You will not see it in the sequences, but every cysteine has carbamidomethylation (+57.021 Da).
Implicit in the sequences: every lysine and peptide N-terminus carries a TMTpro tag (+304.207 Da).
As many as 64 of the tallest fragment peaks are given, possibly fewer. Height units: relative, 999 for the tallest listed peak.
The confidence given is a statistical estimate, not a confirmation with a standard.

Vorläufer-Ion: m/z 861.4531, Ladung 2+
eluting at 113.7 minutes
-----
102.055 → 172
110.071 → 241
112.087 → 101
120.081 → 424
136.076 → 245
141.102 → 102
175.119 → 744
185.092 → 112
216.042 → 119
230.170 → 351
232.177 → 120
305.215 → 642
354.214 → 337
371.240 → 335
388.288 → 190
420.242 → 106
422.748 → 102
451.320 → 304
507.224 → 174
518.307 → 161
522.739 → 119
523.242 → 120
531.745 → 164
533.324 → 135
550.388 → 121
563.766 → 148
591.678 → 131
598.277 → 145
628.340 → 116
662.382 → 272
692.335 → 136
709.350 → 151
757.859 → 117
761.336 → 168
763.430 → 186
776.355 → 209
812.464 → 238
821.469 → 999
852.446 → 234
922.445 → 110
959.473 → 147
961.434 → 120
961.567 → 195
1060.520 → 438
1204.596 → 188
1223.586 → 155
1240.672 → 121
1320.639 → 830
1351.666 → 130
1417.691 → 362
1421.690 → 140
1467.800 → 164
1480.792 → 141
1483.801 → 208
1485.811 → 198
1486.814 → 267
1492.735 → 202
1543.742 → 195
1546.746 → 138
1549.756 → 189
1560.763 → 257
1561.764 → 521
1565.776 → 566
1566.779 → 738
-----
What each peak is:
mz,ion
175.119,y1 +R
371.240,y3 +PV
518.307,y4 +F
761.336,y5 +Y[Phospho]
959.473,y7 +VV
1060.520,y8 +T
1223.586,y9 +Y
1320.639,y10 +P
662.382,b3 +PPY
763.430,b4 +T
961.567,b6 +VV
1204.596,b7 +Y[Phospho]
1351.666,b8 +F
354.214,y3-NH3
812.464,parent-H3PO4 2+
852.446,parent-H2O 2+
112.087,imm. R-NH3
120.081,imm. F
136.076,imm. Y
216.042,imm. Y(ph)
305.215,tag ion
Match: PPYTVVY[Phospho]FPVR
How sure: secure, 99%
Mods: phosphorylation on Y7 | Theoretical neutral mass: 1720.8914 Da | Precursor error: +0.1 ppm | Backbone bonds with an ion: 8 of 10 | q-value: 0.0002 | From protein: Glutathione S-transferase P (GSTP1, P09211) | Location: 2-12 | Species: Homo sapiens

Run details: Source species: Homo sapiens. The sample: material: pancreatic cancer cells. Enzymatic digestion was performed using trypsin. The instrument in this experiment was Orbitrap Exploris 480; ions were fragmented by HCD.